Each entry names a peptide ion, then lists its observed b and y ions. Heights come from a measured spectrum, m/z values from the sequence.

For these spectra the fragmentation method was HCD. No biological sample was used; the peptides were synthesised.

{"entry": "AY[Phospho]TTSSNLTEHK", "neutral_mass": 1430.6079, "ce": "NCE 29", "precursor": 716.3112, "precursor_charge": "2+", "data": [[147.113, 90, "y1"], [284.172, 270, "y2"], [315.074, 999, "b2"], [413.214, 120, "y3"], [416.122, 500, "b3"], [458.230, 30, "y8^2"], [508.754, 50, "y9^2"], [514.262, 370, "y4"], [517.169, 120, "b4"], [559.278, 290, "y10^2"], [604.201, 30, "b5"], [627.346, 130, "y5"], [643.258, 30, "b11^2"], [680.793, 230, "y11^2"], [691.233, 10, "b6"], [741.389, 210, "y6"], [805.276, 40, "b7"], [828.421, 470, "y7"], [915.453, 789, "y8"], [918.360, 100, "b8"], [1016.501, 669, "y9"], [1019.408, 20, "b9"], [1117.548, 819, "y10"], [1148.451, 10, "b10"], [1285.510, 60, "b11"]]}

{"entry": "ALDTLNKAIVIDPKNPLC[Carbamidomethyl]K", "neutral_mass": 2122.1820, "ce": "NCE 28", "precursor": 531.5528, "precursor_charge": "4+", "data": [[147.113, 100, "y1"], [185.128, 240, "b2"], [300.155, 80, "b3"], [307.143, 60, "y2"], [378.716, 30, "b7^2"], [395.222, 50, "y10^3"], [401.203, 90, "b4"], [414.235, 20, "b8^2"], [420.228, 20, "y3"], [428.739, 999, "y7^2"], [486.253, 120, "y8^2"], [514.287, 100, "b5"], [517.280, 80, "y4"], [537.308, 80, "y14^3"], [542.795, 220, "y9^2"], [575.003, 70, "y15^3"], [592.329, 629, "y10^2"], [608.685, 70, "y16^3"], [631.323, 160, "y5"], [647.028, 240, "y17^3"], [648.871, 280, "y11^2"], [684.389, 400, "y12^2"], [684.722, 70, "y18^3"], [748.437, 90, "y13^2"], [756.425, 110, "b7"], [805.458, 100, "y14^2"], [827.462, 160, "b8"], [856.471, 190, "y7"], [862.000, 30, "y15^2"], [940.546, 80, "b9"], [971.498, 60, "y8"], [1039.615, 30, "b10"], [1084.582, 50, "y9"]]}

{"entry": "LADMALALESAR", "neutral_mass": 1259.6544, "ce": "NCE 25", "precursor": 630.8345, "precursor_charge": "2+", "data": [[175.119, 160, "y1"], [185.128, 440, "b2"], [300.155, 649, "b3"], [333.188, 170, "y3"], [431.196, 220, "b4"], [462.231, 350, "y4"], [502.233, 490, "b5"], [575.315, 599, "y5"], [615.317, 200, "b6"], [646.352, 989, "y6"], [686.354, 210, "b7"], [759.436, 999, "y7"], [799.438, 390, "b8"], [830.473, 769, "y8"], [961.514, 270, "y9"], [1076.541, 709, "y10"], [1147.578, 320, "y11"]]}

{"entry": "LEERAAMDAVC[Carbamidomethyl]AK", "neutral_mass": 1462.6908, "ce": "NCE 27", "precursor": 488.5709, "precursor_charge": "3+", "data": [[147.113, 100, "y1"], [218.150, 60, "y2"], [243.134, 200, "b2"], [274.647, 20, "y5^2"], [335.680, 60, "b6^2"], [378.181, 240, "y3"], [458.713, 70, "b8^2"], [477.249, 200, "y4"], [546.768, 80, "y10^2"], [548.286, 230, "y5"], [599.315, 30, "b5"], [611.289, 929, "y11^2"], [663.313, 470, "y6"], [670.352, 350, "b6"], [675.811, 999, "y12^2"], [794.354, 90, "y7"], [801.392, 80, "b7"], [916.419, 100, "b8"], [987.456, 30, "b9"]]}

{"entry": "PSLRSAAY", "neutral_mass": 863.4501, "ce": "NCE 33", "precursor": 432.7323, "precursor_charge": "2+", "data": [[182.081, 430, "y1"], [185.092, 70, "b2"], [227.642, 20, "b4^2"], [253.118, 70, "y2"], [271.158, 30, "b5^2"], [306.677, 130, "b6^2"], [342.195, 60, "b7^2"], [454.277, 40, "b4"], [541.309, 50, "b5"], [567.289, 60, "y5"], [612.346, 210, "b6"], [680.373, 260, "y6"], [683.383, 340, "b7"], [767.405, 999, "y7"]]}

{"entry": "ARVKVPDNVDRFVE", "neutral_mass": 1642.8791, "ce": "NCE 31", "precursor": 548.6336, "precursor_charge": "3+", "data": [[148.060, 480, "y1"], [247.129, 130, "y2"], [277.692, 310, "b5^2"], [326.219, 180, "b6^2"], [382.701, 50, "y6^2"], [383.732, 879, "b7^2"], [440.754, 240, "b8^2"], [455.309, 370, "b4"], [490.288, 609, "b9^2"], [545.762, 839, "y9^2"], [547.801, 70, "b10^2"], [550.298, 220, "y4"], [554.377, 919, "b5"], [625.852, 120, "b11^2"], [665.325, 999, "y5"], [699.386, 360, "b12^2"], [748.920, 370, "b13^2"], [764.394, 480, "y6"], [766.457, 150, "b7"], [878.437, 579, "y7"], [993.464, 280, "y8"], [1090.516, 250, "y9"]]}

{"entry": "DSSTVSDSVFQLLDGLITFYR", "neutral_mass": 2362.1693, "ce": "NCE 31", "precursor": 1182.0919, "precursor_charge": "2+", "data": [[175.119, 300, "y1"], [203.066, 270, "b2"], [290.098, 90, "b3"], [338.182, 240, "y2"], [391.146, 100, "b4"], [485.251, 240, "y3"], [490.214, 120, "b5"], [577.246, 50, "b6"], [586.298, 719, "y4"], [699.382, 440, "y5"], [812.466, 60, "y6"], [869.488, 999, "y7"], [984.515, 440, "y8"], [1097.599, 579, "y9"], [1210.683, 340, "y10"], [1338.742, 220, "y11"], [1485.810, 400, "y12"], [1873.969, 50, "y16"]]}

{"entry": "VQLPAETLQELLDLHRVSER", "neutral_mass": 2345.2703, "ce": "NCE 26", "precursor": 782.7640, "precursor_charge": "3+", "data": [[228.134, 454, "b2"], [341.218, 161, "b3"], [854.971, 20, "y14^2"], [896.506, 20, "y7"], [919.492, 20, "y15^2"], [955.010, 40, "y16^2"], [1003.537, 999, "y17^2"], [1060.079, 333, "y18^2"]]}

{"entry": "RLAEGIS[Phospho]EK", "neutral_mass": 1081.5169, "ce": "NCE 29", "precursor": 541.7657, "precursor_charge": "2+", "data": [[147.113, 999, "y1"], [270.192, 100, "b2"], [276.155, 420, "y2"], [341.230, 100, "b3"], [443.154, 100, "y3"], [470.272, 679, "b4"], [527.294, 300, "b5"], [640.378, 599, "b6"]]}

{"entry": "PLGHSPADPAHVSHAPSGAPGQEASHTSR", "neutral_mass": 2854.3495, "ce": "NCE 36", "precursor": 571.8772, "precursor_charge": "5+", "data": [[175.119, 80, "y1"], [211.144, 60, "b2"], [250.632, 110, "y4^2"], [262.151, 70, "y2"], [268.166, 40, "b3"], [294.148, 40, "y5^2"], [329.667, 50, "y6^2"], [357.172, 90, "y10^3"], [363.199, 230, "y3"], [388.190, 140, "b8^2"], [405.224, 200, "b4"], [461.220, 200, "y14^3"], [486.728, 70, "y9^2"], [492.257, 320, "b5"], [500.258, 390, "y4"], [535.255, 999, "y10^2"], [540.765, 220, "b11^2"], [570.773, 50, "y11^2"], [587.290, 460, "y5"], [590.299, 60, "b12^2"], [596.292, 80, "b19^3"], [633.815, 50, "b13^2"], [642.800, 150, "y13^2"], [658.327, 370, "y6"], [691.326, 240, "y14^2"], [694.335, 40, "y21^3"], [702.344, 120, "b14^2"], [737.863, 130, "b15^2"], [775.373, 569, "b8"], [787.369, 380, "y7"], [915.428, 130, "y8"], [943.463, 150, "b10"], [972.449, 390, "y9"], [1069.502, 569, "y10"], [1179.591, 50, "b12"], [1197.561, 50, "y12"]]}